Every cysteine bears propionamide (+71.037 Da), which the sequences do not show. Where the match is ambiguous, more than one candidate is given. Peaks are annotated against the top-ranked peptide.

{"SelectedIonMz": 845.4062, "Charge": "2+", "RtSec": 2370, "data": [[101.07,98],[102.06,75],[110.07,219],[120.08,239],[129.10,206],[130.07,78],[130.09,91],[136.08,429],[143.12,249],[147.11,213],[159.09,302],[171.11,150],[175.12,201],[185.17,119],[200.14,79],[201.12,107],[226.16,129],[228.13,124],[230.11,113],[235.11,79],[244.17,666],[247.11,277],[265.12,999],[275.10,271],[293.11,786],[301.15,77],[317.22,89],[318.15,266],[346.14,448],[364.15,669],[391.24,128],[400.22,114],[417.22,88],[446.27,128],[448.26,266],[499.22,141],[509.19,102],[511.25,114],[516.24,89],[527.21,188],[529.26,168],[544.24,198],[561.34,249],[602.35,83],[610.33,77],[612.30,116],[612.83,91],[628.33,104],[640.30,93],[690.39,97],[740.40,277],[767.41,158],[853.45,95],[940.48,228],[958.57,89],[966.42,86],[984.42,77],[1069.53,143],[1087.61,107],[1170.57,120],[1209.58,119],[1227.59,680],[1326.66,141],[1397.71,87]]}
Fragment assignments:
mz,ion
102.06,a1
120.08,Imm-F
129.10,y1-H2O
130.09,y1-NH3
136.08,Imm-Y
143.12,int. AV-CO
147.11,y1
171.11,int. AV
226.16,y2-H2O
228.13,int. AVG
235.11,int. YA
244.17,y2
265.12,a2
275.10,b2-H2O
293.11,b2
346.14,b3-H2O
364.15,b3
391.24,y3
448.26,y4
561.34,y5
690.39,y6
853.45,y7
940.48,y8
1069.53,y9
1170.57,y10
1209.58,y11-H2O
1227.59,y11
1326.66,y12
1397.71,y13
Best candidate: EYAVGTESYELGFPK
Posterior probability: 99%
Mods: none; Molecular formula: C78H112N16O26; Share of listed intensity explained: 63%; Measured neutral mass: 1688.798 Da; Order taken from the database: E1-Y2

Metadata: enzyme=trypsin. Spectrometer: Q Exactive.